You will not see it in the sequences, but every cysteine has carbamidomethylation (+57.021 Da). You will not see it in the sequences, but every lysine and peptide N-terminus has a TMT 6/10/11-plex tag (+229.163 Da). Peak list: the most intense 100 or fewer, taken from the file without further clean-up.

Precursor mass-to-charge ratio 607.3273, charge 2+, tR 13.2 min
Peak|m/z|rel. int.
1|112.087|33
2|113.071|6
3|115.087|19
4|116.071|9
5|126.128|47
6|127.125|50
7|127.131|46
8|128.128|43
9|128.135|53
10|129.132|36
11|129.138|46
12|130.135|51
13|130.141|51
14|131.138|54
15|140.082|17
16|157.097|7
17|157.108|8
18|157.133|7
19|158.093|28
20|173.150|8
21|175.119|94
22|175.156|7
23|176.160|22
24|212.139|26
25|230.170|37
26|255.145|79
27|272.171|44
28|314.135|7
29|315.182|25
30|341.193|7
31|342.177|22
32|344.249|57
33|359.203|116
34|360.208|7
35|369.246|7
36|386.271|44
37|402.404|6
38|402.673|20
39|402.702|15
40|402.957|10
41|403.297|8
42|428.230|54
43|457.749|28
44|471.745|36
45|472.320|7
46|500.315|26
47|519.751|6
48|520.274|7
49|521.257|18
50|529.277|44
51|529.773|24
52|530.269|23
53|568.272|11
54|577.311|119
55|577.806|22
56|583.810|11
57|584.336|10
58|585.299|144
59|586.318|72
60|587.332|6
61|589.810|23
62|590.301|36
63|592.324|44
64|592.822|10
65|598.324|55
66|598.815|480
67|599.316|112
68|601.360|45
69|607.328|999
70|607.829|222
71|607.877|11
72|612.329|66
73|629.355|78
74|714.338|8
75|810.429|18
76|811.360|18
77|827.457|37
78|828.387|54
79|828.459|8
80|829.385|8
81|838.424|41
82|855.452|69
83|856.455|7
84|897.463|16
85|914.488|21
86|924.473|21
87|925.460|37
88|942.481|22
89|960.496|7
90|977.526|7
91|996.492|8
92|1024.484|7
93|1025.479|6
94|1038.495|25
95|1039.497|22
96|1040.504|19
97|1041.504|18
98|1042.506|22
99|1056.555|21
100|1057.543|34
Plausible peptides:
- RNEPESPR (confident)
Modified residues: only the fixed ones; Intensity explained: 79%; Backbone bonds with an ion: 6 of 7; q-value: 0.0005; Source protein: RNA helicase (Dhx38, D4A321); Position in protein: 195-202; Taxon: Rattus norvegicus; Neutral mass: 1212.640 Da; Order taken from the database: P4-E5
Identified fragments: 175.119 y1 +R, 272.171 y2 +P, 359.203 y3 +S, 585.299 y5 +PE, 714.338 y6 +E, 828.387 y7 +N, 386.271 b1 +R, 500.315 b2 +N, 629.355 b3 +E, 855.452 b5 +PE, 428.230 b5^2+, 942.481 b6 +S, 471.745 b6^2+, 520.274 b7^2+ +P, 157.108 y1-H2O, 158.093 y1-NH3, 255.145 y2-NH3, 341.193 y3-H2O, 342.177 y3-NH3, 568.272 y5-NH3, 811.360 y7-NH3, 612.329 b3-NH3, 838.424 b5-NH3, 924.473 b6-H2O, 925.460 b6-NH3, 472.320 a2, 601.360 a3, 827.457 a5, 914.488 a6, 598.324 p-H2O^2+, 598.815 p-NH3^2+, 607.328 p^2+, 314.135 internal PES, 112.087 imm R-NH3, 230.170 tag ion, 126.128 reporter, 127.125 reporter, 127.131 reporter, 128.128 reporter, 128.135 reporter, 129.132 reporter, 129.138 reporter, 130.135 reporter, 130.141 reporter, 131.138 reporter, 360.208 y3 13C, 599.316 p-NH3^2+ 13C, 607.829 p^2+ 13C, 828.459 a5 13C, 829.385 y7 13C, 856.455 b5 13C

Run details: Sample: Rattus norvegicus. Digestion of the proteins employed trypsin. Run on Q Exactive, fragmented with HCD.